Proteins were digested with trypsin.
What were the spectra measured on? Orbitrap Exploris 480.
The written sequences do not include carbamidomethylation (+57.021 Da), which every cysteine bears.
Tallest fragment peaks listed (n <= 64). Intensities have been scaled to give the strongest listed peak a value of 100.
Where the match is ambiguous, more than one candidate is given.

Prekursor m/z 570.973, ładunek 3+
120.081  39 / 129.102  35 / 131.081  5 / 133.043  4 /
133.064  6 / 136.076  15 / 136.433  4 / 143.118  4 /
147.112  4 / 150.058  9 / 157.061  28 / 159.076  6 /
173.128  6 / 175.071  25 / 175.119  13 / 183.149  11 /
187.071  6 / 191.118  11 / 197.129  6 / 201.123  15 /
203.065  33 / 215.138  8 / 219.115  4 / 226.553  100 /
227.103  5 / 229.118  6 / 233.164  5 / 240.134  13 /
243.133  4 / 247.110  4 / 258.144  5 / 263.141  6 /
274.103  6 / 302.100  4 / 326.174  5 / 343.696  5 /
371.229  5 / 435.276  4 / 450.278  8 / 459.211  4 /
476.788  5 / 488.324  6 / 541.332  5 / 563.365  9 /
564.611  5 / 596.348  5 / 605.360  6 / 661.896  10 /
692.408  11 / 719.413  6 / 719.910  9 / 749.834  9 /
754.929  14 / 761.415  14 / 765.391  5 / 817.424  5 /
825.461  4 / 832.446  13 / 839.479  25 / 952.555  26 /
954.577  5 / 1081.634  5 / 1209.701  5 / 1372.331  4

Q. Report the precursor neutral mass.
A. That works out to 1709.897 Da: (m/z − 1.00728) × 3.

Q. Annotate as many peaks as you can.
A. {"y1": 147.11, "y3": 450.28, "y4": 563.37, "y5": 692.41, "y6": 839.48, "y7": 952.56, "y7++": 476.79, "y9": 1209.70, "y9++": 605.36, "y10++": 661.90, "y11++": 719.41, "y12++": 754.93, "b2": 203.07, "b3": 274.10, "y1-H2O": 129.10, "y9-H2O++": 596.35, "a2": 175.07, "internal DAD": 302.10, "internal IEK": 371.23, "imm(F)": 120.08, "y11++ isotope": 719.91}

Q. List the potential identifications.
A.
- SDADIEKLFEIFRK: confident, 99%

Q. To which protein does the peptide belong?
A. Pyrophosphate--fructose 6-phosphate 1-phosphotransferase (pfp, H9UDC8), residues 76 to 89.

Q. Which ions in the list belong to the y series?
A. y1, y3, y4, y5, y6, y7, y9, y10, y11 and y12.